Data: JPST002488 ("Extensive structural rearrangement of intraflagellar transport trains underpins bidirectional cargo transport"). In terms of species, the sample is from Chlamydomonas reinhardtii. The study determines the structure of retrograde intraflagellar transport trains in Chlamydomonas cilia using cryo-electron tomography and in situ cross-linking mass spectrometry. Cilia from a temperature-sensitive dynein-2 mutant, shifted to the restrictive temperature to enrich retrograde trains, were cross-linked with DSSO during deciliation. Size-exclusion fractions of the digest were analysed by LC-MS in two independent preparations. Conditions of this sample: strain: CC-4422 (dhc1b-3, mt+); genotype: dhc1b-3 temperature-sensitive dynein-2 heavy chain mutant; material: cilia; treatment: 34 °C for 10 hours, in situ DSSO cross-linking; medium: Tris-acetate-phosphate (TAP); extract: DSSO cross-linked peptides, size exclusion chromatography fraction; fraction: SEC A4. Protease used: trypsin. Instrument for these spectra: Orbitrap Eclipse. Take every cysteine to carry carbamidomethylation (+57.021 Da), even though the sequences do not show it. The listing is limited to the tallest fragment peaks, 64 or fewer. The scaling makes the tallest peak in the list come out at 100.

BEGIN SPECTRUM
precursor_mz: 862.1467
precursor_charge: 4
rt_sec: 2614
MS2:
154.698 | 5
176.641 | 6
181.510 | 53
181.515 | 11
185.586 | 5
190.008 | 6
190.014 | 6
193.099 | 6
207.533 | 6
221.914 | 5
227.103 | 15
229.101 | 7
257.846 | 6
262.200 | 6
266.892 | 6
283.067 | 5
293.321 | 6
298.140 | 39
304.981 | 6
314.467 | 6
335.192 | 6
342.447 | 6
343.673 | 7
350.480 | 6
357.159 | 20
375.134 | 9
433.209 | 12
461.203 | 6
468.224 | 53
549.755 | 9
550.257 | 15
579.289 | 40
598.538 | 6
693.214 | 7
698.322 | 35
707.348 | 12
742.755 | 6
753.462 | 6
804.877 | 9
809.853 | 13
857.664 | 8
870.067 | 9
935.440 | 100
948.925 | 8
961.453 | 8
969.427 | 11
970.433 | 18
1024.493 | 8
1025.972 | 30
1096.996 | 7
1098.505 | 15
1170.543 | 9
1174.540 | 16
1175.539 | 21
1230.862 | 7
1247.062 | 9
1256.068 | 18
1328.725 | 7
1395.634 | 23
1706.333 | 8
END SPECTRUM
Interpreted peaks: y5 at 579.29; y6 at 707.35; y8 at 935.44; y8^2+ at 468.22; y9 at 1098.51; y9^2+ at 549.76; y12 at 1395.63; y12^2+ at 698.32; b9 at 961.45; b18^2+ at 969.43; b19^2+ at 1025.97; b22^2+ at 1174.54; b23^2+ at 1256.07; y16-18^2+ at 948.93; b23-18^2+ at 1247.06; int PE at 227.10; int PM at 229.10; int PEA at 298.14; int PMQ at 357.16; int MQD at 375.13; int PEAY at 461.20
Proposed peptide: GVPPNHMVEGPDGLMQDYLPEAYPMQPYGSR (60%) or other (40%)